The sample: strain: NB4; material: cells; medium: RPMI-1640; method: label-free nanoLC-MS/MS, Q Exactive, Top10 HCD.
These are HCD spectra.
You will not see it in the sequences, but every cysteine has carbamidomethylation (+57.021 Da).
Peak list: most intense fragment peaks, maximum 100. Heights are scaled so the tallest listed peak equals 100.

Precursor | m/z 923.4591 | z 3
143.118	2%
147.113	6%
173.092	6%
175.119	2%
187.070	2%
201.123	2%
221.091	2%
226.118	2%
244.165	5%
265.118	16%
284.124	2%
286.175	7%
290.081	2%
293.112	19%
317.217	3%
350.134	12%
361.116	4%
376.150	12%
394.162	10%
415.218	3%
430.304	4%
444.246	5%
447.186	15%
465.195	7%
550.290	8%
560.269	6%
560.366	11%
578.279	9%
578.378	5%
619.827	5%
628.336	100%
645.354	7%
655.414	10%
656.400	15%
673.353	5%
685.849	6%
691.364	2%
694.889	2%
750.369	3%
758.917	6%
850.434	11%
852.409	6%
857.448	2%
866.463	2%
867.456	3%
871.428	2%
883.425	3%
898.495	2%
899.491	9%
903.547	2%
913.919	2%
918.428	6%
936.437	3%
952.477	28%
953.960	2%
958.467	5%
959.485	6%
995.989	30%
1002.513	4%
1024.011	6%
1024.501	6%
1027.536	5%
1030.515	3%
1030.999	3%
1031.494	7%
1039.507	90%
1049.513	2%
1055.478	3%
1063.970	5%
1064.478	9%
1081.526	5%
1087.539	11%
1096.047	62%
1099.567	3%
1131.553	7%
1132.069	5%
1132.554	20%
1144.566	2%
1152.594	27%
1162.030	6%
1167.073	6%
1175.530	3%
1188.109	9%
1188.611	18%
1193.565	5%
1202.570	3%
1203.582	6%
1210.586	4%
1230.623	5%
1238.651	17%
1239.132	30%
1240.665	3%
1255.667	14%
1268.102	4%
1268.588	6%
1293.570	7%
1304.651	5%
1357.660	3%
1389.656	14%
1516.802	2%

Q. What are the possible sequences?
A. YETALLSSGFSLEDPQTHANRIYR
Probability correct: 0.99

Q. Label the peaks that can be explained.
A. 173.092: int. TA, 175.119: y_1, 201.123: int. LS, 226.118: int. PQ, 265.118: a_2, 286.175: int. TAL, 293.112: b_2, 376.150: b_3-H2O, 394.162: b_3, 415.218: int. ETAL, 447.186: b_4-H2O, 465.195: b_4, 550.290: a_5, 560.269: b_5-H2O, 578.279: b_5, 619.827: y_10-NH3++, 628.336: y_10++, 673.353: b_6-H2O, 685.849: y_11++, 691.364: b_6, 750.369: y_12++, 850.434: y_14++, 952.477: y_16++, 995.989: y_17++, 1024.501: b_19++, 1030.515: y_18-H2O++, 1030.999: y_18-NH3++, 1031.494: y_18-NH3++ isotope, 1039.507: y_18++, 1087.539: y_19-NH3++, 1096.047: y_19++, 1152.594: y_20++, 1188.109: y_21++, 1188.611: y_21++ isotope, 1238.651: y_22++, 1255.667: y_10

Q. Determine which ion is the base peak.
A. m/z 628.336 = y_10++; the last 10 residues (PQTHANRIYR), charge 2+.